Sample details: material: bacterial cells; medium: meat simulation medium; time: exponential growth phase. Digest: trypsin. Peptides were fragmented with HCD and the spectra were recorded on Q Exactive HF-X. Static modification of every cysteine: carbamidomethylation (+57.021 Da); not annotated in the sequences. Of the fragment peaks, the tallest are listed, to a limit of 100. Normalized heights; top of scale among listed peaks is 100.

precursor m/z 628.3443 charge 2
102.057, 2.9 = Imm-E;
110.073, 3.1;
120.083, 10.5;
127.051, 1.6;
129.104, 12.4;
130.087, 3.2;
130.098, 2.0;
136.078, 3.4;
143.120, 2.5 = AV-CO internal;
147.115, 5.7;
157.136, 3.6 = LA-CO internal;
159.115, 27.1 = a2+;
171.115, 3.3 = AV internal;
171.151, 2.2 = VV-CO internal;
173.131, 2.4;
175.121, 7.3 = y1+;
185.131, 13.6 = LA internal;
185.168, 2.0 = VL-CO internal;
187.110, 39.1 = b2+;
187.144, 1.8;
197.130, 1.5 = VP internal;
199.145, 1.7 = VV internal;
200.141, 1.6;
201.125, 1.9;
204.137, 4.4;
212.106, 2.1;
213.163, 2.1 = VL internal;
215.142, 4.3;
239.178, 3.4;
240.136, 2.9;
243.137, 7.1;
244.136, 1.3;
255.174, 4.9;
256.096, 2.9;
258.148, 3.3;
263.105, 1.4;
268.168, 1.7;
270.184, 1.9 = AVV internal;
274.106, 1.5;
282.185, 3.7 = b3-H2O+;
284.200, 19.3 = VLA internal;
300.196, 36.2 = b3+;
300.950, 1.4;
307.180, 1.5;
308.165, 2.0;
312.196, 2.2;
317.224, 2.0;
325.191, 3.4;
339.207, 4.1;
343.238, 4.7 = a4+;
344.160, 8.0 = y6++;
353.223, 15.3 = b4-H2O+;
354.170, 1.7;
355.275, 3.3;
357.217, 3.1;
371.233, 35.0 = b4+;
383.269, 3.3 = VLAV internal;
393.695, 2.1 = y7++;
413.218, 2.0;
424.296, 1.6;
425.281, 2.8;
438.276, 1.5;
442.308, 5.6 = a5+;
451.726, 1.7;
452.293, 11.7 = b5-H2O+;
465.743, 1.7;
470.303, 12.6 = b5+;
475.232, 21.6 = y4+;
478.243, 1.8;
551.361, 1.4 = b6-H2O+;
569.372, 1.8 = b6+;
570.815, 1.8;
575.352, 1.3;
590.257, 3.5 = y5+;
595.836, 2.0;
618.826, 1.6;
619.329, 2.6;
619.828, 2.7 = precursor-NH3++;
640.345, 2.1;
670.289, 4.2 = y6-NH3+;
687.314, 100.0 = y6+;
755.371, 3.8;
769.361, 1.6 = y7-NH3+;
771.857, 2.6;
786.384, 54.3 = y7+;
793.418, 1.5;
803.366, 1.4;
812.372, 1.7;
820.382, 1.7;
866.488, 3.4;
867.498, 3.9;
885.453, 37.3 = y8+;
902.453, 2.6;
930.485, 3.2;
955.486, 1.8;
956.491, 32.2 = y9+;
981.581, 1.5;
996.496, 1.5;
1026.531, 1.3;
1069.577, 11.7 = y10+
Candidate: SVLAVVPDNGER
Certainty: 99%
Mods: none
Bonds covered: 8 of 11
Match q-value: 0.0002
Order not shown by the fragments: S1-V2, N9-E11